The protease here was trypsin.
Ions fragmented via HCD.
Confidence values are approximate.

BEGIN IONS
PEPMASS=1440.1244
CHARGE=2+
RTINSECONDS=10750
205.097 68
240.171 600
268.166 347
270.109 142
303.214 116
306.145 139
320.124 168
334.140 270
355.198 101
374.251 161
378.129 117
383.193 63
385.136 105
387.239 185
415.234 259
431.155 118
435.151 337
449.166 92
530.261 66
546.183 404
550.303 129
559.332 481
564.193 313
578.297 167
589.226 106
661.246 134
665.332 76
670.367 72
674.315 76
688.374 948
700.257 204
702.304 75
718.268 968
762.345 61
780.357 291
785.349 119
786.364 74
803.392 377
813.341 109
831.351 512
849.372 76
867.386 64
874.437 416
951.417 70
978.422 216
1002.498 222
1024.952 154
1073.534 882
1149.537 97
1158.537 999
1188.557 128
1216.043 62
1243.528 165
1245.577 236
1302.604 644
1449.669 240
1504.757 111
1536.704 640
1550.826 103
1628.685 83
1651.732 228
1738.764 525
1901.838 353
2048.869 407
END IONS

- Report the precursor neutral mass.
  The m/z less the proton mass (1.00728), all multiplied by 2, is 2878.234 Da.

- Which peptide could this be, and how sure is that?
  [Acetyl]-SGFDDPGIFYSDSFGGDAQADEGQARK (confidence 99%)

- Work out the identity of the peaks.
  205.097 [internal GF], 268.166 [internal PGI], 270.109 [internal DPG], 303.214 [y2], 306.145 [a3], 320.124 [internal GFD], 334.140 [b3], 374.251 [y3], 378.129 [internal FDD], 383.193 [internal DPGI], 385.136 [internal DDPG], 415.234 [internal PGIF], 431.155 [b4-H2O], 435.151 [internal GFDD], 449.166 [b4], 546.183 [b5-H2O], 559.332 [y5], 564.193 [b5], 578.297 [internal PGIFY], 661.246 [b6], 665.332 [internal PGIFYS], 670.367 [y6-H2O], 688.374 [y6], 700.257 [b7-H2O], 718.268 [b7], 813.341 [b8-H2O], 831.351 [b8], 874.437 [y8], 951.417 [y18(2+)], 978.422 [b9], 1002.498 [y9], 1024.952 [y19(2+)], 1073.534 [y10], 1158.537 [y22(2+)], 1188.557 [y11], 1216.043 [y23(2+)], 1245.577 [y12], 1302.604 [y13], 1449.669 [y14], 1536.704 [y15], 1651.732 [y16], 1738.764 [y17], 1901.838 [y18]